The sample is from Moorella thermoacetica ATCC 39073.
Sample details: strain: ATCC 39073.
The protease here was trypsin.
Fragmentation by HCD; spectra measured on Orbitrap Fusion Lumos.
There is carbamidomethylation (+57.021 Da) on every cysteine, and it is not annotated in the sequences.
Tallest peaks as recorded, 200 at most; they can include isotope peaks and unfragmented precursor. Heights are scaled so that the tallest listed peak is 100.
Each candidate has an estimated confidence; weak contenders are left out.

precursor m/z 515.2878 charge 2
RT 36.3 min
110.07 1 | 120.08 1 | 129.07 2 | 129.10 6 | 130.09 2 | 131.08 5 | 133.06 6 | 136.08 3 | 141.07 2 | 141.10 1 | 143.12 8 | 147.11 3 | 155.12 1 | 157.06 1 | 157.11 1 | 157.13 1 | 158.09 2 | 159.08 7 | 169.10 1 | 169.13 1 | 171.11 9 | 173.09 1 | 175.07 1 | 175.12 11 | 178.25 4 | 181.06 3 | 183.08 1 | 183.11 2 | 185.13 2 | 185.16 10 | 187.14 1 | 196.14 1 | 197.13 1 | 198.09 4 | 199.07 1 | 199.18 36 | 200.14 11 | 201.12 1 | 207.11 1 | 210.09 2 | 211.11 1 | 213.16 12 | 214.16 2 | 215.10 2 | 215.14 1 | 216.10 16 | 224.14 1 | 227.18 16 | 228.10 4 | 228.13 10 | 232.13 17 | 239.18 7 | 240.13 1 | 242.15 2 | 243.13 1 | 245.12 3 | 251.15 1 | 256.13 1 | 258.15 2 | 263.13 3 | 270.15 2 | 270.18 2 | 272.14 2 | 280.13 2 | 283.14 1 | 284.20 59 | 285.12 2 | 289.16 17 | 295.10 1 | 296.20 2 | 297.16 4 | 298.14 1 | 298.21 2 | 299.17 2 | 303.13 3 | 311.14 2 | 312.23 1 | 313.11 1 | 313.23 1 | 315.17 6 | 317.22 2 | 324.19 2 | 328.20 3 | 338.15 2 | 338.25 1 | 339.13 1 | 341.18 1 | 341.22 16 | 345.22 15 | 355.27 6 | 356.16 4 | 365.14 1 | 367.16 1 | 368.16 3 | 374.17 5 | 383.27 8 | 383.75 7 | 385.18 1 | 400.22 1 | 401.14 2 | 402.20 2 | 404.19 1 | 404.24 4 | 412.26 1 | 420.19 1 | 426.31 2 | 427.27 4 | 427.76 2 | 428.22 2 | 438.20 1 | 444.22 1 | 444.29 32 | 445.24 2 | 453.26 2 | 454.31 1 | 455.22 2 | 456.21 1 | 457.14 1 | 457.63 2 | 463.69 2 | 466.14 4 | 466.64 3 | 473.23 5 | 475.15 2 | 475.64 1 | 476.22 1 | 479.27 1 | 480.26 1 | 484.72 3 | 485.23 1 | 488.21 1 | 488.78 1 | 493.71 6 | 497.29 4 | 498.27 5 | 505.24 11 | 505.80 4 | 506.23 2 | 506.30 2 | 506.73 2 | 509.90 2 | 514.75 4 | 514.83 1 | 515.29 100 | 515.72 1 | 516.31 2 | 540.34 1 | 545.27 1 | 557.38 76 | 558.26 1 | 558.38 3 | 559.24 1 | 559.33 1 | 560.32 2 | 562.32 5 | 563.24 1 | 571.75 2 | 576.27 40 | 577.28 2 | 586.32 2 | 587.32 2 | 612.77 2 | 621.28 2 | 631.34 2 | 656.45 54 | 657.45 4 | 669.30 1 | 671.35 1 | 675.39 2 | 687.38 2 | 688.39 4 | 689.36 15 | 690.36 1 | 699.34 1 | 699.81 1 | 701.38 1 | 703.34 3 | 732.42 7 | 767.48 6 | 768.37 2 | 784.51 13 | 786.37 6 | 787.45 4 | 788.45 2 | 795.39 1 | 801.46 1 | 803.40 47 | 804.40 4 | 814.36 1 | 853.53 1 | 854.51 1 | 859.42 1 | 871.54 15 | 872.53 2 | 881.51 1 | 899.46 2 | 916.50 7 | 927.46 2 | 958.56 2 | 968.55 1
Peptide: LLNIATDNR [99%]
Mods: none | Calculated monoisotopic mass: 1028.5615 Da | Explained intensity: 23% | Bond coverage: 7 of 8 | Precursor neutral mass: 1028.561 Da | Order not shown by the fragments: none
Fragment assignments: 157.11 -> y1-H2O, 158.09 -> y1-NH3, 175.12 -> y1, 199.18 -> a2, 227.18 -> b2, 272.14 -> y2-NH3, 280.13 -> y5-NH3²⁺, 289.16 -> y2, 299.17 -> internal NIA, 313.23 -> a3, 324.19 -> b3-NH3, 341.22 -> b3, 400.22 -> internal NIAT, 404.19 -> y3, 412.26 -> internal LNIA, 426.31 -> a4, 454.31 -> b4, 488.21 -> y4-NH3, 505.24 -> y4, 506.23 -> y4 13C, 558.26 -> y5-H2O, 576.27 -> y5, 577.28 -> y5 13C, 671.35 -> y6-H2O, 689.36 -> y6, 690.36 -> y6 13C, 786.37 -> y7-NH3, 803.40 -> y7, 804.40 -> y7 13C, 899.46 -> y8-NH3